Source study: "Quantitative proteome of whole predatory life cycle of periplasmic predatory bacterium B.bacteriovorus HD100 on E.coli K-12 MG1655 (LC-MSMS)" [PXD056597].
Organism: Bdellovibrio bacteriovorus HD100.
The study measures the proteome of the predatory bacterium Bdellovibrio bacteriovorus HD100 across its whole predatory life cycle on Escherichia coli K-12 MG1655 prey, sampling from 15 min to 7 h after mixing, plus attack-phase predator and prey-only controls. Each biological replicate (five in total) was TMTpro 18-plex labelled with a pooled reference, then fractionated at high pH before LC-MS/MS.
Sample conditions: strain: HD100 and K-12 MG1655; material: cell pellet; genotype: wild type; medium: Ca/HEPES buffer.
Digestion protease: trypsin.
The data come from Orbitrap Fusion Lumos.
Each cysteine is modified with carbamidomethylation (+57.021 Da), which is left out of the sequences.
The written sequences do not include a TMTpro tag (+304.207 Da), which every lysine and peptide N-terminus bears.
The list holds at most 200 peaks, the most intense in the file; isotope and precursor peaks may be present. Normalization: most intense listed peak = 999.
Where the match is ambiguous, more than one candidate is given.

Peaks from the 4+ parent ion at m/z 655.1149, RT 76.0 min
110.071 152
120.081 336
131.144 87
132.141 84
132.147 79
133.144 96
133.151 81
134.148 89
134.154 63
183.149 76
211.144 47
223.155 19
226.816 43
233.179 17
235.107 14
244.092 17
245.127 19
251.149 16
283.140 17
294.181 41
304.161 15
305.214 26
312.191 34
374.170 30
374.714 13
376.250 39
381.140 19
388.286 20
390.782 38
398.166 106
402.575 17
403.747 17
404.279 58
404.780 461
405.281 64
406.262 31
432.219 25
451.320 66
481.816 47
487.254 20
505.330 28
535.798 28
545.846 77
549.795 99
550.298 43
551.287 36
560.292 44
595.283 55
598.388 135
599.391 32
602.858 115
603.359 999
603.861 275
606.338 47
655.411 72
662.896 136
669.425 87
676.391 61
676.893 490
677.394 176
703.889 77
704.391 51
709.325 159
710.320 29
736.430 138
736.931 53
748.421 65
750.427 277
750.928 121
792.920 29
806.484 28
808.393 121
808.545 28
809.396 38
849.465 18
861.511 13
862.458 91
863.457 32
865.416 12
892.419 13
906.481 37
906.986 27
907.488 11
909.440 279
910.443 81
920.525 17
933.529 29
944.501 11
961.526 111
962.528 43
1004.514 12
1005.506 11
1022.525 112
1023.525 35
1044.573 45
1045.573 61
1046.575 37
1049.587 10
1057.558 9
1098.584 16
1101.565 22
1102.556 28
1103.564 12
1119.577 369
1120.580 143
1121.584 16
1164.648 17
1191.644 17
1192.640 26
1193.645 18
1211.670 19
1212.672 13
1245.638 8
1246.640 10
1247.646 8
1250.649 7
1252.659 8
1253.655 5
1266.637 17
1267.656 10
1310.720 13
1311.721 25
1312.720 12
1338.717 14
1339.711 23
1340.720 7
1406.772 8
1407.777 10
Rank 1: TVNENVHLPFELNHAFK [firm]
Modified residues: only the fixed ones; Elemental formula: C108[13C]14H187N27[15N]4O32; Monoisotopic mass: 2616.4310 Da; Bonds covered: 13 of 16; From protein: ABC-type nitrate transporter, ATP-binding protein (nrtC, Q6MLI7); Protein's organism: Bdellovibrio bacteriovorus; Order not shown by the fragments: N3-E4, P9-E11
Matched peaks: 451.32 -> y1 | 598.39 -> y2 | 669.43 -> y3 | 806.48 -> y4 | 403.75 -> y4²⁺ | 920.53 -> y5 | 1406.77 -> y9 | 703.89 -> y9²⁺ | 406.26 -> b1 | 505.33 -> b2 | 748.42 -> b4 | 862.46 -> b5 | 961.53 -> b6 | 1098.58 -> b7 | 549.80 -> b7²⁺ | 1211.67 -> b8 | 606.34 -> b8²⁺ | 792.92 -> b11²⁺ | 849.47 -> b12²⁺ | 906.48 -> b13²⁺ | 944.50 -> b6-NH3 | 933.53 -> a6 | 374.17 -> PFE internal | 487.25 -> LPFE internal | 110.07 -> immonium H | 120.08 -> immonium F | 305.21 -> intact tag | 131.14 -> reporter ion | 132.14 -> reporter ion | 132.15 -> reporter ion | 133.14 -> reporter ion | 133.15 -> reporter ion | 134.15 -> reporter ion | 134.15 -> reporter ion | 550.30 -> b7²⁺ iso1 | 599.39 -> y2 iso1 | 704.39 -> y9²⁺ iso1 | 863.46 -> b5 iso1 | 906.99 -> b13²⁺ iso1 | 907.49 -> b13²⁺ iso2 | 962.53 -> b6 iso1 | 1212.67 -> b8 iso1 | 1407.78 -> y9 iso1
Probably co-isolated: AKPGQDFFPLTVNYQER [z=4] - 304.16 -> y2 | 432.22 -> y3 | 595.28 -> y4 | 709.33 -> y5 | 808.39 -> y6 | 909.44 -> y7 | 1022.53 -> y8 | 1119.58 -> y9